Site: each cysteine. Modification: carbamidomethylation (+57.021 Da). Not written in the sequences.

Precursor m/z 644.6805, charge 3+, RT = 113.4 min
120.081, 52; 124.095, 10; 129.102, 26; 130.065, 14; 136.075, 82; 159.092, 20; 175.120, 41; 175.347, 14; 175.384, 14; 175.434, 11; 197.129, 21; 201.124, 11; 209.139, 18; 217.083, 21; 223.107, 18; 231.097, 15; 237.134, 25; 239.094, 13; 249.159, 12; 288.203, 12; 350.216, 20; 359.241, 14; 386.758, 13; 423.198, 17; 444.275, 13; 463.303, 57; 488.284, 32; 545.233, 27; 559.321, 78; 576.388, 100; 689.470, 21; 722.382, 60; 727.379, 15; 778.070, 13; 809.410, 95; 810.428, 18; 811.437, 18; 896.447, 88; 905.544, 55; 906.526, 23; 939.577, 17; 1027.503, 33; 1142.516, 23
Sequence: HVLIILTDMSSYAEALR
Match confidence: 0.99
Formula: C86H142N22O26S
Calculated mass: 1931.0186 Da
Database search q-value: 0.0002
Neutral mass: 1931.020 Da
Order taken from the database: H1-V2
Fragment assignments:
Imm-Y 136.075
y1 175.120
a2 209.139
int(TD) 217.083
b2 237.134
y2 288.203
b3 350.216
y3 359.241
b7-18(2+) 386.758
b8-18(2+) 444.275
b4 463.303
y4 488.284
y5 559.321
b5 576.388
b6 689.470
y6 722.382
y7 809.410
y8 896.447
b8 905.544
y10 1142.516

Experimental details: The proteins underwent trypsin digestion. Run on Q Exactive HF.